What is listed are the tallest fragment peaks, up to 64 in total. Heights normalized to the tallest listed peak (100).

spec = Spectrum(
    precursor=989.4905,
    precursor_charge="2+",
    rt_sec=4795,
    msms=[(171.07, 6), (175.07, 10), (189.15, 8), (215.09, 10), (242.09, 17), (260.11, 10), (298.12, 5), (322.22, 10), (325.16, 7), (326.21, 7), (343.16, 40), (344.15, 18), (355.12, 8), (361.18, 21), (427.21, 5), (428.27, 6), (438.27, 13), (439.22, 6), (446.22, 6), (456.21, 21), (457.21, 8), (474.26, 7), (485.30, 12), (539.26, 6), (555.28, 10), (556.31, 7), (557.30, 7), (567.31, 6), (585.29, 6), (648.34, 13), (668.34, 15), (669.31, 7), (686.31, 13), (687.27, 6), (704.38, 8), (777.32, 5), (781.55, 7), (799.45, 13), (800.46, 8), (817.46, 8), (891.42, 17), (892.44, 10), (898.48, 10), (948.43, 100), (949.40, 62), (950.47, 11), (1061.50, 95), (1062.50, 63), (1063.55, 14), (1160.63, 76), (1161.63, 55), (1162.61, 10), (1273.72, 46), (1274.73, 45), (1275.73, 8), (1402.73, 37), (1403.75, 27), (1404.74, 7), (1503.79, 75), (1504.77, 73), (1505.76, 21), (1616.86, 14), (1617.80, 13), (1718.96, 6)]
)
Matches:
- TSATITELVIGN(deam)EYYFR - 75%
- TSATITELVIGNEYYFR via the M+1 peak - 10%
- something else - 15%
The extra dalton could be deamidation or an isotope peak.
Protein: Myosin-binding protein C, slow-type (MYBPC1, Q00872); Location: 988-1004; Protein's organism: Homo sapiens; Measured neutral mass: 1976.966 Da
Annotated peaks for the first candidate:
175.07 y1+ +R
322.22 y2+ +F
485.30 y3+ +Y
648.34 y4+ +Y
777.32 y5+ +E
892.44 y6+ +N(deam)
1062.50 y8+ +IG
1161.63 y9+ +V
1403.75 y11+ +EL
1504.77 y12+ +T
1617.80 y13+ +I
1718.96 y14+ +T
189.15 b2+ +TS
260.11 b3+ +A
361.18 b4+ +T
474.26 b5+ +I
704.38 b7+ +TE
817.46 b8+ +L
171.07 b2-H2O+
242.09 b3-H2O+
343.16 b4-H2O+
456.21 b5-H2O+
557.30 b6-H2O+
686.31 b7-H2O+
799.45 b8-H2O+
898.48 b9-H2O+
446.22 a5+
457.21 b5-H2O+ isotope
687.27 b7-H2O+ isotope
800.46 b8-H2O+ isotope
1063.55 y8+ isotope
1162.61 y9+ isotope
1404.74 y11+ isotope
1505.76 y12+ isotope

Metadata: organism=Homo sapiens. The sample: material: skeletal muscle biopsy; clinical group: healthy (no neuromuscular disorder); extract: whole tissue protein lysate, tryptic digest. Proteolysis: trypsin. Acquisition: HCD on Orbitrap Fusion Lumos. Fragment masses are of low resolution, good to about 0.5 m/z.